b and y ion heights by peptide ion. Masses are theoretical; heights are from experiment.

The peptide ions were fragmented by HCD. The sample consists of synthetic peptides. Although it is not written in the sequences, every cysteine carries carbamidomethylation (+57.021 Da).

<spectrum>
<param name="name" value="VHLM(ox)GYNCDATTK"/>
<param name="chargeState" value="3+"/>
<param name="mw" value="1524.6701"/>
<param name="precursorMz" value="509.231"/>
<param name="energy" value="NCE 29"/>
<mz>147.113 237.135 248.160 249.131 277.641 348.155 349.208 350.219 359.173 420.245 497.254 535.272 554.276 695.303 717.339 809.346 831.382</mz>
<rel_int>283 238 257 84 84 206 318 305 51 427 616 607 999 763 335 41 19</rel_int>
<label>"y1" "b2" "y2" "b4^2" "b5^2" "y6^2" "y3" "b3" "b6^2" "y4" "b4" "y5" "b5" "y6" "b6" "y7" "b7"</label>
</spectrum>

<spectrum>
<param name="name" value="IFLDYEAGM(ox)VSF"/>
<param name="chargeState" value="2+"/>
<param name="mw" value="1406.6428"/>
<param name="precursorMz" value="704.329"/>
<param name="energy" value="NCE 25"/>
<mz>166.086 253.118 261.160 352.187 374.244 489.271 556.244 627.281 652.334 756.323 781.377 852.414 909.435 1056.471 1155.539 1242.571</mz>
<rel_int>821 999 457 89 69 123 128 124 89 81 114 104 226 534 301 100</rel_int>
<label>"y1" "y2" "b2" "y3" "b3" "b4" "y5" "y6" "b5" "y7" "b6" "b7" "b8" "b9" "b10" "b11"</label>
</spectrum>

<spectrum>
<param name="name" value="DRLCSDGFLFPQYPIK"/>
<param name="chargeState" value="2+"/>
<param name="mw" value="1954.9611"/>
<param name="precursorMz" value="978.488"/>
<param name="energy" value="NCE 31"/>
<mz>147.113 260.197 272.135 357.250 520.313 532.745 545.250 606.279 718.835 745.424 747.309 800.367 804.331 892.493 920.974 951.399 1005.577 1064.483 1209.667 1211.551 1436.663 1571.756 1599.726 1809.863</mz>
<rel_int>192 27 19 908 355 26 14 63 29 694 424 59 21 173 344 108 22 314 218 999 248 181 380 16</rel_int>
<label>"y1" "y2" "b2" "y3" "y4" "b9^2" "b4" "b10^2" "b12^2" "y6" "b6" "b13^2" "b7" "y7" "y15^2" "b8" "y8" "b9" "y10" "b10" "b12" "y13" "b13" "b15"</label>
</spectrum>

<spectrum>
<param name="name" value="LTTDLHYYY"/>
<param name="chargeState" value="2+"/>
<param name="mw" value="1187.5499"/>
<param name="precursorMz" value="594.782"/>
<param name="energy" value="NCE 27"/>
<mz>182.081 215.139 345.145 422.714 431.214 487.716 504.245 508.208 538.240 645.267 681.357 758.351 844.420 873.378 974.425 1007.483 1075.473</mz>
<rel_int>320 539 128 28 28 52 21 22 41 112 67 149 159 163 999 212 476</rel_int>
<label>"y1" "b2" "y2" "b7^2" "b4" "y7^2" "b8^2" "y3" "y8^2" "y4" "b6" "y5" "b7" "y6" "y7" "b8" "y8"</label>
</spectrum>

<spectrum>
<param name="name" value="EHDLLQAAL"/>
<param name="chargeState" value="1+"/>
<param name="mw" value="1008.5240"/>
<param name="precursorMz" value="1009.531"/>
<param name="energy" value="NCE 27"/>
<mz>267.109 382.136 402.235 495.220 515.319 608.304 628.403 736.362 743.430 807.400 878.437 880.489</mz>
<rel_int>117 314 51 600 22 771 19 766 21 999 904 20</rel_int>
<label>"b2" "b3" "y4" "b4" "y5" "b5" "y6" "b6" "y7" "b7" "b8" "y8"</label>
</spectrum>